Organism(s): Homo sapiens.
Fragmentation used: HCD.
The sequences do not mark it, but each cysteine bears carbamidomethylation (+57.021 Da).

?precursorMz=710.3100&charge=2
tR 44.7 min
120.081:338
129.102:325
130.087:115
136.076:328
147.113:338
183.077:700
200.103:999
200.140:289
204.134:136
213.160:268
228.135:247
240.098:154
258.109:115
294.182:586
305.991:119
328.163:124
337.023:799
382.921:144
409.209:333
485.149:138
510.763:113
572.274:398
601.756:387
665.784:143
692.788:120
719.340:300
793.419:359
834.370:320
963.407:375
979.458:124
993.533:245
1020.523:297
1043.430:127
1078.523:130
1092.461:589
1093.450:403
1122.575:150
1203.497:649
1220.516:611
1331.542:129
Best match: AQQEQ(+0.98)DFYDFK
P(correct): 0.99
Theoretical neutral mass: 1418.5990 Da | Precursor error: +4.5 ppm | Share of listed intensity explained: 67% | Bond coverage: 9 of 10 | Species: Homo sapiens | Measured neutral mass: 1418.605 Da | Order not fixed by the main ion series: A1-Q2
Marked peaks: y1 +K (147.113), y2 +F (294.182), y3 +D (409.209), y4 +Y (572.274), y5 +F (719.340), y6 +D (834.370), y7 +Q(+0.98) (963.407), y8 +E (1092.461), y9 +Q (1220.516), b2 +AQ (200.103), b3 +Q (328.163), y1-H2O (129.102), y1-NH3 (130.087), y9-NH3 (1203.497), y9-H2O^2 (601.756), y10-NH3 (1331.542), y10-H2O^2 (665.784), b2-NH3 (183.077), internal QE-H2O (240.098), internal QE (258.109), imm. F (120.081), imm. Y (136.076)